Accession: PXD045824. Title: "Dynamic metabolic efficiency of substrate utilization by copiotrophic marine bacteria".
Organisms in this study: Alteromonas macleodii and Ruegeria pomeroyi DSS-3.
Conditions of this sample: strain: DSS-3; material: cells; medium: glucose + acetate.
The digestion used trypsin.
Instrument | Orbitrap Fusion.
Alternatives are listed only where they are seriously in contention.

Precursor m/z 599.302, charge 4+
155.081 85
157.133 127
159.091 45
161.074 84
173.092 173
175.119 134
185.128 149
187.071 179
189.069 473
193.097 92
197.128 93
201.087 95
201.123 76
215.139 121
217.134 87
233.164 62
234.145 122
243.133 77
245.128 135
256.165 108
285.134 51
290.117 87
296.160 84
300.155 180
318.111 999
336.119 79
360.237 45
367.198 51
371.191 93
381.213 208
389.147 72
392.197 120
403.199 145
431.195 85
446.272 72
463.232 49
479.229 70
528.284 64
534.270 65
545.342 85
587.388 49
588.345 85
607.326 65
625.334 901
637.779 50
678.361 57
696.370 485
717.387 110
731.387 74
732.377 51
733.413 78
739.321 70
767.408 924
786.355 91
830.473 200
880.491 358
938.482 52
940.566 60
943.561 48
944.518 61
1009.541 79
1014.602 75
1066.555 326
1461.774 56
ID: AEGYDIFHPEKYNLETQLAR, 90%
Chemical formula: C108H160N28O34
Calculated monoisotopic mass: 2393.1652 Da
Bonds covered: 7 of 19
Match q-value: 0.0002
Taxon: Ruegeria pomeroyi
Peak labels:
830.473	y7
173.092	a2
175.119	y1
717.387	y6
201.087	b2
588.345	y5
731.387	y12^2
944.518	y8
1461.774	y12
Likely interfering peptide: MGEIAAPFFSK, charge 2, m/z 599.30; its peaks: b2 189.069, y2 234.145, b3 318.111, y3 381.213, b4 431.195, y4 528.284, y5 625.334, y6 696.370, y7 767.408, y8 880.491, y9 1009.541, y10 1066.555